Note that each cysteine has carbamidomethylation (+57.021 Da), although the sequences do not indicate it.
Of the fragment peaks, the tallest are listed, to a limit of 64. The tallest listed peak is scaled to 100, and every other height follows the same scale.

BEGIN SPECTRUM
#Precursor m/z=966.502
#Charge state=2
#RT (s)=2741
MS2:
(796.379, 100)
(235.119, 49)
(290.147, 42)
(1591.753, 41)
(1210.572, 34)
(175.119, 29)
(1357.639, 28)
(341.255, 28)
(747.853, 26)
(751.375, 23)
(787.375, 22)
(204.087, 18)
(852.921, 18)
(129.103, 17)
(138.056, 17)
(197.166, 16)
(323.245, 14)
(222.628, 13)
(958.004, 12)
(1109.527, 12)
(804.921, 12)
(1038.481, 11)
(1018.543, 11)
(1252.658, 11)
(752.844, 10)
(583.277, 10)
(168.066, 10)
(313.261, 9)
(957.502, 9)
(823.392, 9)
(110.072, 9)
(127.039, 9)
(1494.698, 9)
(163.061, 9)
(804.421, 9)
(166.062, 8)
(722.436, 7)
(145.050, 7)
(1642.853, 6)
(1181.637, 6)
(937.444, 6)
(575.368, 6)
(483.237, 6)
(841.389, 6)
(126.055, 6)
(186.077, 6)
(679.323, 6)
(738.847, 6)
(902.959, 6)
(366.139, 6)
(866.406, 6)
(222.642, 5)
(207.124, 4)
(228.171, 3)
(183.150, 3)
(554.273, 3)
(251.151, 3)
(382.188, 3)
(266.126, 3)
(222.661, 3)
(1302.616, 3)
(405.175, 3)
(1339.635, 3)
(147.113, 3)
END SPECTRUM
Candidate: KVIPHFTATADAFKDDR - 99%
PTMs: none
Elemental formula: C87H134N24O26
Calculated monoisotopic mass: 1930.9901 Da
Share of listed intensity explained: 71%
Cleavages seen: 13 of 16
Taxon: Homo sapiens
Neutral mass: 1930.989 Da
Order taken from the database: K1-V2, A12-K14
Identified fragments: Imm-H 110.072 | y1 175.119 | int(PH-CO) 207.124 | b2 228.171 | int(PH) 235.119 | y2 290.147 | a3 313.261 | b3-H2O 323.245 | b3 341.255 | int(PHF) 382.188 | y3 405.175 | int(PHFT) 483.237 | int(PHFTA) 554.273 | b5 575.368 | y12++ 679.323 | b6 722.436 | y13-H2O++ 738.847 | y13++ 747.853 | y6 751.375 | y14-H2O++ 787.375 | y14++ 796.379 | y15++ 852.921 | y7 866.406 | y8 937.444 | parent-H2O++ 957.502 | parent-H2O++ 13C 958.004 | y9 1038.481 | y10 1109.527 | b11 1181.637 | y11 1210.572 | y12-H2O 1339.635 | y12 1357.639 | y13 1494.698 | y14 1591.753 | b15 1642.853

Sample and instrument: This one is from Homo sapiens. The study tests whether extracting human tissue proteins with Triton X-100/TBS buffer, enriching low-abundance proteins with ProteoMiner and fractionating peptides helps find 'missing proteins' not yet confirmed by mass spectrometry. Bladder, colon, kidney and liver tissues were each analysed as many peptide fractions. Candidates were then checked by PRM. The sample: material: bladder tissue; method: LC-MS/MS, Q Exactive HF. The digest was prepared with trypsin. Frag. method: HCD.